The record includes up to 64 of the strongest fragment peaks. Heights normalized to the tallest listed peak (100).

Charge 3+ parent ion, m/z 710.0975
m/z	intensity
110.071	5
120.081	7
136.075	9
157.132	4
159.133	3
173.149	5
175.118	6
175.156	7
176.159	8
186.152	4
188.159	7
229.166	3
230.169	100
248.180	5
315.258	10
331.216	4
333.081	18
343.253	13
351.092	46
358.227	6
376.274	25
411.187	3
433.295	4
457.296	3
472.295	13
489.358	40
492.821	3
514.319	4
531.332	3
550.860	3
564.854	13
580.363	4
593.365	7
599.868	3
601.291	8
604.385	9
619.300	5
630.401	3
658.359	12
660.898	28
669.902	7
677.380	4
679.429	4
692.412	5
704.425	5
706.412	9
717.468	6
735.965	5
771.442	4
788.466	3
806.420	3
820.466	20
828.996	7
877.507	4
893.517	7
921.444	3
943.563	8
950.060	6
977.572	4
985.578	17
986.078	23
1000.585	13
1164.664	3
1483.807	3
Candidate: (tmt)-IEGELK(tmt)GPELDLK(tmt), 0.99
Elemental formula: C88[13C]12H169N18[15N]3O28
Mass error: -2.5 ppm
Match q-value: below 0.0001
Source protein: AHNAK nucleoprotein (Ahnak, E9Q616)
Annotation: cleaved tag = 230.169, a1 = 315.258, b1 = 343.253, y1 = 376.274, b2 = 472.295, y2 = 489.358, b6^2 = 564.854, b7^2 = 593.365, y3 = 604.385, b4 = 658.359, y8^2 = 679.429, p-NH3^3 = 704.425, b9^2 = 706.412, y4 = 717.468, y9^2 = 735.965, b5 = 771.442, b11^2 = 820.466, y11^2 = 828.996, y12^2 = 893.517, y6 = 943.563, y7 = 1000.585

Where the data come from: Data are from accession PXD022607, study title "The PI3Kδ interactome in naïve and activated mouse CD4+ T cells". The sample was sourced from Mus musculus. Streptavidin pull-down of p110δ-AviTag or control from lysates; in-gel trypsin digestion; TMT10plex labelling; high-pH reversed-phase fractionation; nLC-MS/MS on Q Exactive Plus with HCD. The sample: material: CD4+ T cell blasts; extract: streptavidin affinity purification; mixed: p110δ-AviTag vs control pull-down, unstimulated vs TCR-stimulated. Protein digestion was performed with trypsin. Instrument: Q Exactive Plus, HCD.